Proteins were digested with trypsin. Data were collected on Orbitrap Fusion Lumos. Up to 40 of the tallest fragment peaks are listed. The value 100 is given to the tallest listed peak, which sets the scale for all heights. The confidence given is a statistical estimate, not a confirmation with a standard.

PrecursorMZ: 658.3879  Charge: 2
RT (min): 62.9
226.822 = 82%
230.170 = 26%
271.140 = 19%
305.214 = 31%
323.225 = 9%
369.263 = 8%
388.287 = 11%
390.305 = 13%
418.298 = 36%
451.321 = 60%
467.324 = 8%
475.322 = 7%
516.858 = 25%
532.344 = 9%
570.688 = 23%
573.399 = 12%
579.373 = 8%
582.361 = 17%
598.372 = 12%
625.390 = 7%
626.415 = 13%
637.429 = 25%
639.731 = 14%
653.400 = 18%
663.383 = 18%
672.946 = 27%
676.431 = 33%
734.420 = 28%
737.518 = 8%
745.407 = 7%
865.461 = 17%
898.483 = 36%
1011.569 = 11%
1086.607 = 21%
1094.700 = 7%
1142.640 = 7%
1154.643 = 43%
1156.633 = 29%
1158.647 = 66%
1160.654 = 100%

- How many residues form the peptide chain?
  The peptide has 7 residues.

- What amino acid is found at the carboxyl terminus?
  K, lysine.

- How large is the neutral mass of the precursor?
  It comes to 1314.761 Da, via (m/z − 1.00728) × 2.

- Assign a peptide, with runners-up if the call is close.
  (+304.21)-LGGMAMK(+304.21) (confidence 0.99)

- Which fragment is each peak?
  451.321 (y1), 582.361 (y2), 653.400 (y3), 898.483 (y6), 418.298 (b1), 475.322 (b2), 532.344 (b3), 663.383 (b4), 734.420 (b5), 865.461 (b6), 390.305 (a1), 305.214 (tag ion)

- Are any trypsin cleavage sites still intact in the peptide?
  None were missed.

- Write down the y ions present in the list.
  y1, y2, y3 and y6.

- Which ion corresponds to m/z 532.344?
  At m/z 532.344: b3, corresponding to the first 3 residues (LGG), charge 1+.

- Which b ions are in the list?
  b1, b2, b3, b4, b5 and b6.